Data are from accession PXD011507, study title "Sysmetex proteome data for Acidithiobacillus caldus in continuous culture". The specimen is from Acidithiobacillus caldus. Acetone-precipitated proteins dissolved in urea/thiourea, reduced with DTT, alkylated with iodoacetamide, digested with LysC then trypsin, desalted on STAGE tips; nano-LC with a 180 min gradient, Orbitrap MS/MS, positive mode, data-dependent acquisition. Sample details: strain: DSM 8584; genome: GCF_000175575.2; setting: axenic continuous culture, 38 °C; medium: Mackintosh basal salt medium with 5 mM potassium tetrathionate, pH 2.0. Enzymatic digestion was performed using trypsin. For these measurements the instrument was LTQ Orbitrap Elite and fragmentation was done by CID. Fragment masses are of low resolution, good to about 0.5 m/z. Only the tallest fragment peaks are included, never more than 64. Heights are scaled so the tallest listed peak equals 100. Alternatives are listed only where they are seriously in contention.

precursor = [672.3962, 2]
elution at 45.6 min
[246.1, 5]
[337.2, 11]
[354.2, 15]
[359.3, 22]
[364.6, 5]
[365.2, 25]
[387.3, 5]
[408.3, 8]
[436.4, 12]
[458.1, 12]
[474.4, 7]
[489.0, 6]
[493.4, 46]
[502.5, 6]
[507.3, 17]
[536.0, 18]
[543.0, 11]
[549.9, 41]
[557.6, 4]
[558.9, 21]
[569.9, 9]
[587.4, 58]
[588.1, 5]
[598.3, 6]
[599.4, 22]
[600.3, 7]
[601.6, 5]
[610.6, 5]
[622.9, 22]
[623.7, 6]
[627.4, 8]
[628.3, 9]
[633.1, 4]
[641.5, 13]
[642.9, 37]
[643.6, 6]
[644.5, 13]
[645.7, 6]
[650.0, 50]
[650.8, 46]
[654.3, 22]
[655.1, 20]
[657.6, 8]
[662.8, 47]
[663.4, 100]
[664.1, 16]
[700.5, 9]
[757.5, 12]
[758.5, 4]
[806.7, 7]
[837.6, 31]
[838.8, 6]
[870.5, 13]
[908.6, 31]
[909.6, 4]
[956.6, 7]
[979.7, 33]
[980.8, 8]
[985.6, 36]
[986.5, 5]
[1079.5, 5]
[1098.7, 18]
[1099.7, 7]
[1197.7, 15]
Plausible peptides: {"VAGHAAHILDIVK": "99%"}
Formula: C61H102N18O16 | Precursor mass error: +4.3 ppm | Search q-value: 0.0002 | Observed mass: 1342.778 Da | Residues whose order the peaks leave open: A2-G3
Annotation: 246.1 y(2), 337.2 a(4), 359.3 y(3), 365.2 b(4), 408.3 a(5), 436.4 b(5), 474.4 y(4), 493.4 b(10)^2+, 507.3 b(6), 549.9 b(11)^2+ or y(10)-18^2+, 558.9 y(10)^2+, 587.4 y(5), 599.4 b(12)^2+, 622.9 y(12)^2+, 627.4 b(7)-17, 644.5 b(7), 663.4 precursor-18^2+, 700.5 y(6), 757.5 b(8), 758.5 b(8) isotope, 837.6 y(7), 870.5 b(9), 908.6 y(8), 909.6 y(8) isotope, 979.7 y(9), 980.8 y(9) isotope, 985.6 b(10), 986.5 b(10) isotope, 1098.7 b(11), 1197.7 b(12)